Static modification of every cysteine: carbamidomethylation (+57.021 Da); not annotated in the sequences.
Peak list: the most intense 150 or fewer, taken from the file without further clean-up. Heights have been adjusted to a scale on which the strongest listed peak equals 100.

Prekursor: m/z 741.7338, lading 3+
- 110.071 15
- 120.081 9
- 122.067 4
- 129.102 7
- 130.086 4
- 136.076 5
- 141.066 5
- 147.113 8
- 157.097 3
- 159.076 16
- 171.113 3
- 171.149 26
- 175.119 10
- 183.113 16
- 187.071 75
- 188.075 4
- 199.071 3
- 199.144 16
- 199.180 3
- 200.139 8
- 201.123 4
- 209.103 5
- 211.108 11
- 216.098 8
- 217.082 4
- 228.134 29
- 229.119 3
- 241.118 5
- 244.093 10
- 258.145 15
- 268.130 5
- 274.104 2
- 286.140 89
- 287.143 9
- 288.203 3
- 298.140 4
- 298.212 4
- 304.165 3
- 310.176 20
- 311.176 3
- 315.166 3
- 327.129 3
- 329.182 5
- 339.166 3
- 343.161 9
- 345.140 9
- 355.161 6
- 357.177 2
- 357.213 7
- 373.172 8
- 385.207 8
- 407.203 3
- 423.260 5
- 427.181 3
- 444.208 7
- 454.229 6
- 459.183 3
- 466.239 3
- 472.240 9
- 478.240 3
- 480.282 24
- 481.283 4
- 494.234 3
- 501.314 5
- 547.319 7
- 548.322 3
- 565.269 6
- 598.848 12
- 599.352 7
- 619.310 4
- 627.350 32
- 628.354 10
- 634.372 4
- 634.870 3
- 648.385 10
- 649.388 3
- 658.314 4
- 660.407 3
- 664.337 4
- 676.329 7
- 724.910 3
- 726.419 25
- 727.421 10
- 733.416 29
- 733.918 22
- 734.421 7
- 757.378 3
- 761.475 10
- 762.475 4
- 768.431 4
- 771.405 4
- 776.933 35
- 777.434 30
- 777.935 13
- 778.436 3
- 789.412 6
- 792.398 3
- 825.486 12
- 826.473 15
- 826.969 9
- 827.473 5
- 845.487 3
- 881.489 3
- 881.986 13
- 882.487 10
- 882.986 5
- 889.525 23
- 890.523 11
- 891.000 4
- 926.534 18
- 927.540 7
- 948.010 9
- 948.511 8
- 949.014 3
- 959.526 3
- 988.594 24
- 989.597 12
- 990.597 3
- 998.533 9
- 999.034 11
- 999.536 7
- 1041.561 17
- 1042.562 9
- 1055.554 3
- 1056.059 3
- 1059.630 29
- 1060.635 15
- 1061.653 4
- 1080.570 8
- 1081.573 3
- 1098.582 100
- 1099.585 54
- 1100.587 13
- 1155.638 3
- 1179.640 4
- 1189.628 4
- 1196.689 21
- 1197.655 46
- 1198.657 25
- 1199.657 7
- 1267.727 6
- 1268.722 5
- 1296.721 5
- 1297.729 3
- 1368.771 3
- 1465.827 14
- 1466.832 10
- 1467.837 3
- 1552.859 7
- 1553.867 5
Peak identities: 110.071 Imm-H, 120.081 Imm-F, 175.119 y_1, 200.139 a_2, 211.108 b_2-NH3, 228.134 b_2, 268.130 int(SPT-H2O), 286.140 int(SPT), 287.143 int(SPT) 13C, 288.203 y_2, 315.166 int(QVS), 327.129 int(TDQ-H2O), 329.182 b_3, 343.161 int(DQV), 345.140 int(TDQ), 357.177 int(SPTA), 385.207 int(VSPT), 407.203 int(PTAH), 427.181 b_4-NH3, 444.208 b_4, 459.183 int(NTDQ), 478.240 int(PTAHA), 501.314 y_4, 598.848 y_10++, 599.352 y_10++ 13C, 634.372 y_11++, 634.870 y_11++ 13C, 648.385 y_5, 649.388 y_5 13C, 724.910 y_13-NH3++, 733.416 y_13++, 733.918 y_13++ 13C, 734.421 y_13++ 13C2, 776.933 y_14++, 777.434 y_14++ 13C, 777.935 y_14++ 13C2, 778.436 y_14++ 13C3, 826.473 y_15++, 826.969 y_15++ 13C, 827.473 y_15++ 13C2, 881.489 y_16-H2O++, 881.986 y_16-NH3++, 882.487 y_16-NH3++ 13C, 882.986 y_16-NH3++ 13C2, 889.525 y_7, 890.523 y_7 13C, 948.010 y_17++, 948.511 y_17++ 13C, 949.014 y_17++ 13C2, 988.594 y_8, 989.597 y_8 13C, 990.597 y_8 13C2, 998.533 y_18++, 999.034 y_18++ 13C, 999.536 y_18++ 13C2, 1055.554 y_19++, 1056.059 y_19++ 13C, 1059.630 y_9, 1060.635 y_9 13C, 1196.689 y_10, 1267.727 y_11, 1268.722 y_11 13C, 1368.771 y_12, 1465.827 y_13, 1466.832 y_13 13C, 1467.837 y_13 13C2, 1552.859 y_14, 1553.867 y_14 13C
Matches:
1. LNTDQVSPTAHAVQLFNVLR, 99%
Mods: none
Elemental formula: C98H159N29O30
Calculated monoisotopic mass: 2222.1808 Da
Precursor error: -0.5 ppm
Cleavages seen: 17 of 19
From protein: Aspartyl/glutamyl-tRNA(Asn/Gln) amidotransferase subunit C (gatC, A0A857DL59)
Location: 44-63
Organism: Dehalobacter restrictus
Order taken from the database: Q14-L15, N17-V18

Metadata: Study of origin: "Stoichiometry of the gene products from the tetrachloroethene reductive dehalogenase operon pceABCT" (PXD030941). The sample analysed here came from Dehalobacter restrictus. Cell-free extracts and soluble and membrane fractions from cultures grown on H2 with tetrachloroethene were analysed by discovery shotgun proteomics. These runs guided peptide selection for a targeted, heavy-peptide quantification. The digestion used trypsin. MS/MS on Orbitrap Exploris 480, fragmentation by HCD.